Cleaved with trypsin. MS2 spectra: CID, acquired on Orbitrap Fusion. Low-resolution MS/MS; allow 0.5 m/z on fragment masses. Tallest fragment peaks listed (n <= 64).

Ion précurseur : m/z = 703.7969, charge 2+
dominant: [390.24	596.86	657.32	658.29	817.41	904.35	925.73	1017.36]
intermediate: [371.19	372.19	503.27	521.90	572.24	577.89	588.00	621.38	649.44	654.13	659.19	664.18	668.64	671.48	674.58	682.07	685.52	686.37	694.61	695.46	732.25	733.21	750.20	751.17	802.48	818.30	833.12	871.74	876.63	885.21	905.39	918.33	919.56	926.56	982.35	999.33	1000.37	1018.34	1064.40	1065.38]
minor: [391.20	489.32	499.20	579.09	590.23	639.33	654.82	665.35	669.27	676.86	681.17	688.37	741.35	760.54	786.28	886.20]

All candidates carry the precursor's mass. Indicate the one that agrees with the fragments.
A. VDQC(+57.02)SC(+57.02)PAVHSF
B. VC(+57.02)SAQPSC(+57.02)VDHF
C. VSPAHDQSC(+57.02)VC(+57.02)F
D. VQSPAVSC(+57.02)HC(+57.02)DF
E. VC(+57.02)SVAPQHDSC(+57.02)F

A

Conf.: high, 99%
Fragment annotation:
390.24 y3
391.20 y3 iso1
489.32 y4
503.27 b4
572.24 b5-H2O
577.89 b10²⁺
590.23 b5
596.86 y10²⁺
621.38 b11²⁺
639.33 y6-H2O
657.32 y6
658.29 y6 iso1
694.61 prec-H2O²⁺
732.25 b6-H2O
750.20 b6
751.17 b6 iso1
817.41 y7
818.30 y7 iso1
904.35 y8
905.39 y8 iso1
918.33 b8
999.33 b9-H2O
1017.36 b9
1018.34 b9 iso1
1064.40 y9
1065.38 y9 iso1